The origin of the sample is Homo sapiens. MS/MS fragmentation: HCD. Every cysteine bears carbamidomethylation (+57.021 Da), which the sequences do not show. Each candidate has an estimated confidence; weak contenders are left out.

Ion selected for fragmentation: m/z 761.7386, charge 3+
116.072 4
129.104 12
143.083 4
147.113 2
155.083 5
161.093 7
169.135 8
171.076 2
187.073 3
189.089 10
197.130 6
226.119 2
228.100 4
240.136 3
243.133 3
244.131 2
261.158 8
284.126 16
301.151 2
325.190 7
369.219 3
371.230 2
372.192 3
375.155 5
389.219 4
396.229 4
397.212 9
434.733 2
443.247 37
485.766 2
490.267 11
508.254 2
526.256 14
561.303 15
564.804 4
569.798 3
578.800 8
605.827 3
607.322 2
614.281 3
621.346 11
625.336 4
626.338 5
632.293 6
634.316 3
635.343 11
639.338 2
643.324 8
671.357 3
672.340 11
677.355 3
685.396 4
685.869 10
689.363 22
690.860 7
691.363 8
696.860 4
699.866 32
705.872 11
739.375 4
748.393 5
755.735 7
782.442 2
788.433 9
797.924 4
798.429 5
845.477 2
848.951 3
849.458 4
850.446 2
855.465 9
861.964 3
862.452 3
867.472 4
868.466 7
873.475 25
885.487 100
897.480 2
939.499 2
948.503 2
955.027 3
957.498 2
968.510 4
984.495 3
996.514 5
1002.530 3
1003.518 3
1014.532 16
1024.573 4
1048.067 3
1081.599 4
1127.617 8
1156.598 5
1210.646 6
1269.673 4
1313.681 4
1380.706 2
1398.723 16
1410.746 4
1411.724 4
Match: STGEKEKLPGELEPVQATQNK [99%]
PTMs: none | Formula: C97H163N27O36 | Mass error: +8.1 ppm | Matched intensity: 83% | Order taken from the database: S1-T2, G3-E4, K5-E6, K7-L8, G10-E11
Peaks accounted for: 885.487 y8 | 443.247 y8^2+ | 699.866 b13^2+ | 873.475 b8 | 689.363 y6 | 1014.532 y9 | 1398.723 b13 | 284.126 PGE internal | 561.303 y5 | 526.256 PGELE internal | 129.104 y1-18 | 490.267 y4 | 672.340 y6-17 | 705.872 y13^2+ | 635.343 b12^2+ | 189.089 b2 | 397.212 LPGE internal | 788.433 y7 | 855.465 b8-18 | 578.800 b11^2+ | 169.135 PV-28 internal | 261.158 y2 | 691.363 b13-18^2+ isotope | 1127.617 y10 | 161.093 a2 | 868.466 y8-17 | 690.860 b13-18^2+ | 325.190 PVQ internal | 755.735 precursor-18^3+ | 632.293 b6 | 197.130 PV internal | 1156.598 b11 | 155.083 PG internal | 375.155 b4 | 748.393 b14^2+ | 996.514 y9-18 | 626.338 b12-18^2+ | 798.429 b15^2+ isotope | 228.100 b3-18 | 1269.673 b12 | 797.924 b15^2+ | 389.219 y3 | 696.860 y13-18^2+ | 625.336 PVQATQ internal | 867.472 y8-18 | 1313.681 y12 | 396.229 PVQA internal | 1410.746 y13 | 1048.067 y19^2+ | 614.281 b6-18 | 187.073 GE internal | 671.357 y6-18 | 569.798 b11-18^2+ | 372.192 y3-17 | 1003.518 b19-17^2+ | 955.027 y17^2+ | 861.964 b16^2+ | 147.113 y1 | 845.477 a8 | 897.480 b17^2+ | 371.230 EKL internal | 171.076 b2-18 | 485.766 b9^2+ | 434.733 y8-17^2+ | 244.131 y2-17 | 301.151 QAT internal | 1380.706 b13-18